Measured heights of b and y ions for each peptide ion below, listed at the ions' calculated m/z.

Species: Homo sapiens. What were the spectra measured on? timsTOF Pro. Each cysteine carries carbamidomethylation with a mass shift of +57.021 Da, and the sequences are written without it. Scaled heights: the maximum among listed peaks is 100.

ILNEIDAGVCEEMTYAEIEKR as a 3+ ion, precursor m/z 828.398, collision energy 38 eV
227.175	52	b2
341.218	100	b3
432.257	31	y3
470.261	21	b4
545.341	25	y4
583.345	43	b5
635.311	33	y10²⁺
674.383	23	y5
745.420	31	y6
779.847	60	y12²⁺
826.430	24	b8
829.382	40	y13²⁺
857.892	12	y14²⁺
908.484	36	y7
950.924	30	y16²⁺
1007.466	42	y17²⁺
1009.531	71	y8
1071.988	40	y18²⁺
1129.009	37	y19²⁺
1185.551	31	y20²⁺
1269.614	34	y10

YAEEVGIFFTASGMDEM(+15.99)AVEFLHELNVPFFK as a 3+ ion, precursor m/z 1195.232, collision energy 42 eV
592.261	100	b5
649.283	41	b6
751.414	41	y6
762.367	45	b7
864.498	39	y7
993.540	78	y8
1056.504	66	b9
1135.037	62	y19²⁺
1264.595	45	y22²⁺
1338.130	87	y23²⁺
1411.664	74	y24²⁺

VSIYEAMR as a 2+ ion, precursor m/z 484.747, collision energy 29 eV
306.159	42	y2
377.197	40	y3
506.239	35	y4
592.298	49	b5
669.302	100	y5
782.387	57	y6
869.419	62	y7

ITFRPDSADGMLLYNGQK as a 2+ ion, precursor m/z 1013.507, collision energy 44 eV
518.309	43	b4
722.383	80	y6
730.388	52	b6
1003.484	100	b9
1060.506	26	b10
1296.625	50	y12
1304.630	27	b12